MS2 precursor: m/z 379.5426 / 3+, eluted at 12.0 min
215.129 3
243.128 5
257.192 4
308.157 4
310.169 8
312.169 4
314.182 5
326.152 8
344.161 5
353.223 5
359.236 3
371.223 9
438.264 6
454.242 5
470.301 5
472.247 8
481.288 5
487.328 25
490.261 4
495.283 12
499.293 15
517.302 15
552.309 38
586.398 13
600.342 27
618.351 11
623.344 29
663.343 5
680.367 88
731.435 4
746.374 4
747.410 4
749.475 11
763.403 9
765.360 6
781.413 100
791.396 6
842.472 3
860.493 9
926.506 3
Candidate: IEITGAGGKKY (99%)
Formula: C51H85N13O16
Calculated monoisotopic mass: 1135.6237 Da
Mass error: -15.6 ppm
Matched intensity: 60%
Cleavages seen: 8 of 10
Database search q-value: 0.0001
Protein's organism: Homo sapiens
Observed mass: 1135.606 Da
Identified fragments: a2 215.129, b2 243.128, internal KK 257.192, y2 310.169, y6^2 312.169, internal AGGK 314.182, y3 438.264, y4 495.283, y5 552.309, y6 623.344, y7-NH3 663.343, y7 680.367, y8-H2O 763.403, y8 781.413

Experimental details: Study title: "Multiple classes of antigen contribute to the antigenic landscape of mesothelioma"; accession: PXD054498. This one is from Homo sapiens. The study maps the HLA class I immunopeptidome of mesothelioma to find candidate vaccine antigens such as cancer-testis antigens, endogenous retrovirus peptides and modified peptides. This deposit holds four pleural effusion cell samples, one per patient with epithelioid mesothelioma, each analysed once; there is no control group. Sample conditions: material: pleural effusion cells; clinical group: epithelioid malignant pleural mesothelioma; extract: HLA class I peptides (W6/32 immunoprecipitation). The samples were not digested with a protease. MS/MS acquired on Bruker Daltonics timsTOF series.